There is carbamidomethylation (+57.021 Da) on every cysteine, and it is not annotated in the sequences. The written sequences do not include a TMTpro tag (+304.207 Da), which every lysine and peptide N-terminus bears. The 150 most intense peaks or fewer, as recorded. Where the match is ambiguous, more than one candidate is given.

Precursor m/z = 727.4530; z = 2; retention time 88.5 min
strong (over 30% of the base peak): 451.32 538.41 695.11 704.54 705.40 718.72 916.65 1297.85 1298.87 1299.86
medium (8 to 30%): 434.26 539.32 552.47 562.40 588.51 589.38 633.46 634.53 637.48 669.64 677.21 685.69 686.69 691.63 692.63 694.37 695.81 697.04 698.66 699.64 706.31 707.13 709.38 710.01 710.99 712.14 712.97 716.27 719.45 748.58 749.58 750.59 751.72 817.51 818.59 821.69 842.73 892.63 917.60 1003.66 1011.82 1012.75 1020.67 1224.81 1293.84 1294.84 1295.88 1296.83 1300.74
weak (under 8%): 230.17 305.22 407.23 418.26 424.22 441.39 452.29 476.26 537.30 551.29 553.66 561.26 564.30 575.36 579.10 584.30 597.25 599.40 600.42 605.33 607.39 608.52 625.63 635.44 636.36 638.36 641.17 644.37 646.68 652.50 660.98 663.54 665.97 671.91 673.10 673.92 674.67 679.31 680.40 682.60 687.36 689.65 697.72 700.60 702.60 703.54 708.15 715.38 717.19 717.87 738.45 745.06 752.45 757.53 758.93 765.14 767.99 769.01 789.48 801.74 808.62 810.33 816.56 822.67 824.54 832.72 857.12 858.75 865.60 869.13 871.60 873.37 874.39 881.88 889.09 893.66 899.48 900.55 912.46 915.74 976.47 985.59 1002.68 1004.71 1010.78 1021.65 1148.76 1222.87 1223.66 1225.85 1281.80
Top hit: EQAALVSK (0.99)
Elemental formula: C52[13C]14H114N12[15N]4O19; Calculated mass: 1452.8797 Da; Precursor mass error: +8.1 ppm; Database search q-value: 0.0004; Organism: Homo sapiens; Order not shown by the fragments: none
Annotation:
718.72 precursor-H2O(2+)
538.41 y2
916.65 b6
704.54 b4
451.32 y1
817.51 b5
637.48 y3
750.59 y4
821.69 y5
1003.66 b7
633.46 b3
434.26 b1
917.60 b6 isotope
539.32 y2 isotope
892.63 y6
1020.67 y7
818.59 b5 isotope
562.40 b2
751.72 y4 isotope
1021.65 y7 isotope
893.66 y6 isotope
1004.71 b7 isotope
1002.68 y7-H2O
452.29 y1 isotope
822.67 y5 isotope
638.36 y3 isotope
985.59 b7-H2O

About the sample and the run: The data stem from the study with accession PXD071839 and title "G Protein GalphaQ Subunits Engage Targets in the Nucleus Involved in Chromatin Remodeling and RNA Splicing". Sampled organism(s): Homo sapiens. Enzyme: trypsin. Tandem mass spectra were obtained on Orbitrap Fusion by means of CID fragmentation. The fragment scans are low resolution (about ±0.5 m/z).